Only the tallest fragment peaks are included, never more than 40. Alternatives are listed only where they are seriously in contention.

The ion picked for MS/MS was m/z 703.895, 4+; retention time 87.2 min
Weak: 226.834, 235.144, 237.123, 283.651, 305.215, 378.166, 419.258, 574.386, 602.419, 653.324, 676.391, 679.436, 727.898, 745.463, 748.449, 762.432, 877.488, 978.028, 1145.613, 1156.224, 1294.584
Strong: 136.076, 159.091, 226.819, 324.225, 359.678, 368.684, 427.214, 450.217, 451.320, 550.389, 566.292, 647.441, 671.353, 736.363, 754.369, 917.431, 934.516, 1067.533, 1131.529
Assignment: [+304.2071]-SGVSLEGINYLDGGISDAIPVK[+304.2071]
Match probability: 90%
Modifications: a TMTpro tag on the N-terminus and a TMTpro tag on K22
Elemental formula: C113[13C]14H208N26[15N]4O40
Cleavages seen: 6 of 21
Measured neutral mass: 2811.551 Da
Residues whose order the peaks leave open: S1-L5, I8-I19
Assigned peaks: Imm-Y (136.076), y1 (451.320), y3 (647.441), b7 (934.516), y2 (550.389), y3^2+ (324.225), b5 (748.449), whole tag (305.215), b6 (877.488)

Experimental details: Digested with trypsin. The mass spectrometer used for acquisition was Orbitrap Fusion Lumos.